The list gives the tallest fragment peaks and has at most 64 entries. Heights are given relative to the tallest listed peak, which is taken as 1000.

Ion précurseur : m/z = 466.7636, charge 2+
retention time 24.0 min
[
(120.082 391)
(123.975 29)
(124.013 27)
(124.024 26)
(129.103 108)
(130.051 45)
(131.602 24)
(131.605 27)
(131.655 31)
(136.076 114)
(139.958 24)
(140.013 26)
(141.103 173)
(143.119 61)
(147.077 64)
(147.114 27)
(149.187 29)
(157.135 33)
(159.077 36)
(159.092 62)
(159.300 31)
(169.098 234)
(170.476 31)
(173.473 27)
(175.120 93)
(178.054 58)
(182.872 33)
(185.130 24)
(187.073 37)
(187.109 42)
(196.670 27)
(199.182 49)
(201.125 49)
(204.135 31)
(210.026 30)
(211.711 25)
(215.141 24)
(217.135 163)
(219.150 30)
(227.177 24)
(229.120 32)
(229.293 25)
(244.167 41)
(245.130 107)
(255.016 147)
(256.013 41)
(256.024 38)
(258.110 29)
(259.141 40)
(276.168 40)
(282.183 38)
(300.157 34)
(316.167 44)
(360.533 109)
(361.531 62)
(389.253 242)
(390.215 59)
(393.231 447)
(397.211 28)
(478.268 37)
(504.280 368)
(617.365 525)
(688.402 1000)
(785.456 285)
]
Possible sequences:
1. FPAIDITR (prob. 99%)
Mods: none
Calculated mass: 931.5127 Da
Share of listed intensity explained: 71%
Species: Kuenenia stuttgartiensis
Termini: one end was not made by the enzyme
Fragment matches: 175.120 is y1 | 276.168 is y2 | 389.253 is y3 | 504.280 is y4 | 617.365 is y5 | 688.402 is y6 | 785.456 is y7 | 393.231 is y7^2 | 245.130 is b2 | 316.167 is b3 | 259.141 is y2-NH3 | 217.135 is a2 | 141.103 is internal-PA-CO | 157.135 is internal-AI-CO | 169.098 is internal-PA | 185.130 is internal-AI | 201.125 is internal-ID-CO | 215.141 is internal-IT | 229.120 is internal-ID | 282.183 is internal-PAI | 300.157 is internal-AID | 397.211 is internal-PAID | 120.082 is immonium F

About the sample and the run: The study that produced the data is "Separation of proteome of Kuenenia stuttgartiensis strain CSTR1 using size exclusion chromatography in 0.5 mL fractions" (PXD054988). Species: Candidatus Kuenenia stuttgartensis. Experimental condition: run type: fraction series; strain: CSTR1; material: cell extract; extract: size exclusion fraction F17 (0.5 mL); fraction: F17. Proteins were proteolysed with trypsin. Precursors were fragmented using HCD; instrument: Orbitrap Fusion.